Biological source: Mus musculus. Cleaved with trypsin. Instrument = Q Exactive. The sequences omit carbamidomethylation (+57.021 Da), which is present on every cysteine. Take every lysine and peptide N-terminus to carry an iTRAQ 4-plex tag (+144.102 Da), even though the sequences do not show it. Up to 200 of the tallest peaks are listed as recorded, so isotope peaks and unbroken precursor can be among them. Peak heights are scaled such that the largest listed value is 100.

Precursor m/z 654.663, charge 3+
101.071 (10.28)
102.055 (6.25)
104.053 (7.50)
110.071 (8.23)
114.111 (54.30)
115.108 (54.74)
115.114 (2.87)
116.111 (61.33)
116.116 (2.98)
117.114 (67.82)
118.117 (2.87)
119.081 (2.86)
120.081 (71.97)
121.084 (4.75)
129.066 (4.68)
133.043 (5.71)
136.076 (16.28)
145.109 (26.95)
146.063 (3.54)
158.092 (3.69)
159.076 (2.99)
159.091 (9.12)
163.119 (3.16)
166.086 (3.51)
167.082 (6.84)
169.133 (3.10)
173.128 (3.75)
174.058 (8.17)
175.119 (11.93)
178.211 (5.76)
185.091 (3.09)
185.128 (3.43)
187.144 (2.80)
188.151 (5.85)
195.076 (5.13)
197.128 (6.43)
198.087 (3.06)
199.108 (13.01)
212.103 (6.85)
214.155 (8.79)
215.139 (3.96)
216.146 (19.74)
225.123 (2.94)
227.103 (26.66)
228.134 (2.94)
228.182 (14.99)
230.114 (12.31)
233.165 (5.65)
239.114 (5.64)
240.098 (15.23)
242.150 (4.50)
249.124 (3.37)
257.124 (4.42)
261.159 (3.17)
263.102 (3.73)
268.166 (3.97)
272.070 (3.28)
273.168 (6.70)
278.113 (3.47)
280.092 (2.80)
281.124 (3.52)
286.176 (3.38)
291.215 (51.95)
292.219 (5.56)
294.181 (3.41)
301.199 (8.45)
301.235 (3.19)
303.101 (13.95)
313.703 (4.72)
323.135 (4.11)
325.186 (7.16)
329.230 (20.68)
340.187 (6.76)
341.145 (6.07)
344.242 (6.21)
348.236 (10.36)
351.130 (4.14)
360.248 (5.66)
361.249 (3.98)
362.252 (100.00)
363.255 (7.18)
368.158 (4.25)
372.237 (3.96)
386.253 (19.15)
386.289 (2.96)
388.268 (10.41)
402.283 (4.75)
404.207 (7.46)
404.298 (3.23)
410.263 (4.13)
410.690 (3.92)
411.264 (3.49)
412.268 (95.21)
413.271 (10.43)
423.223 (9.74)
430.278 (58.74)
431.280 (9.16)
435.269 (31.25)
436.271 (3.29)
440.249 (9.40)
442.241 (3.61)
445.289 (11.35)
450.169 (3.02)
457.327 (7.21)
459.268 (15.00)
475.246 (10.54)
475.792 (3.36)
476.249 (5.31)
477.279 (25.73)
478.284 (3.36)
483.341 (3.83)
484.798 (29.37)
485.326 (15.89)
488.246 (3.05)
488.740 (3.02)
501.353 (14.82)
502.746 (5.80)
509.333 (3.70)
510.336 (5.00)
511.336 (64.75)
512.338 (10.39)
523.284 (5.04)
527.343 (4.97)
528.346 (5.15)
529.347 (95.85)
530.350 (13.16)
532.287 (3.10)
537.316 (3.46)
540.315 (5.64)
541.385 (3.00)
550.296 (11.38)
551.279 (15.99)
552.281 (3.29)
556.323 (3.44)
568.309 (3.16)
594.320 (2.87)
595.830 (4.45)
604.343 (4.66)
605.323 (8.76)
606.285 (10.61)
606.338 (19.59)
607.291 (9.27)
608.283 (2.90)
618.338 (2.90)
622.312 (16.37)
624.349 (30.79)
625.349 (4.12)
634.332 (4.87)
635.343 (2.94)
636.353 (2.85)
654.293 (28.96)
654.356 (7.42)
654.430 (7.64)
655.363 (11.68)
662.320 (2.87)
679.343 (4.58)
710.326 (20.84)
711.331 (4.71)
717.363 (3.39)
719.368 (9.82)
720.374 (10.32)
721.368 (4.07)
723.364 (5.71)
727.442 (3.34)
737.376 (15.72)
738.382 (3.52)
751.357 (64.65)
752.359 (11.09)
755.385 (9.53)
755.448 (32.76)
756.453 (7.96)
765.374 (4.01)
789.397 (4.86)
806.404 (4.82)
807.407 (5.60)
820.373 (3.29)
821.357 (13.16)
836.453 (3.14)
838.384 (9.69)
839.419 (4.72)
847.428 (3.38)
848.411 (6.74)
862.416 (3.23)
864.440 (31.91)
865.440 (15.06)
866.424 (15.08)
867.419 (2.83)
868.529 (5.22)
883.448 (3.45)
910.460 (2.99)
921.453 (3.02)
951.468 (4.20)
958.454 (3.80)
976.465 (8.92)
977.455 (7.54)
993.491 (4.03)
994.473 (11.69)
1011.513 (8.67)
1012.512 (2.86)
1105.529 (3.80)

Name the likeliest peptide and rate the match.
* QMFAELFLQCDSGK, 99%

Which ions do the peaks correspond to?
m/z 120.081: immonium F
m/z 117.114: tag reporter
m/z 751.357: b5
m/z 116.111: tag reporter
m/z 115.108: tag reporter
m/z 114.111: tag reporter
m/z 291.215: y1
m/z 864.440: b6
m/z 435.269: y3
m/z 145.109: whole tag
m/z 710.326: y5
m/z 622.312: b4
m/z 551.279: b3
m/z 865.440: b6 iso1
m/z 821.357: y6-17
m/z 550.296: y4
m/z 752.359: b5 iso1
m/z 348.236: y2
m/z 101.071: immonium Q
m/z 838.384: y6
m/z 1011.513: b7
m/z 104.053: immonium M
m/z 404.207: b2
m/z 273.168: b1
m/z 102.055: immonium E
m/z 133.043: immonium C(cam)
m/z 723.364: a5
m/z 292.219: y1 iso1
m/z 523.284: a3
m/z 121.084: immonium F iso1
m/z 711.331: y5 iso1
m/z 951.468: y7
m/z 993.491: b7-18
m/z 410.690: y6-18^2+
m/z 552.281: b3 iso1
m/z 436.271: y3 iso1
m/z 820.373: y6-18
m/z 532.287: y4-18
m/z 116.116: tag reporter
m/z 118.117: tag reporter iso1
m/z 662.320: y10-17^2+
m/z 594.320: a4
m/z 115.114: tag reporter
m/z 1012.512: b7 iso1

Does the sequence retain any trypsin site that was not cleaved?
There are none.

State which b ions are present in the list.
b1, b2, b3, b4, b5, b6 and b7.

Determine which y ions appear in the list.
y1, y2, y3, y4, y5, y6 and y7.

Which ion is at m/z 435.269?
The annotation at m/z 435.269 is y3, which stands for the last 3 residues (SGK), charge 1+.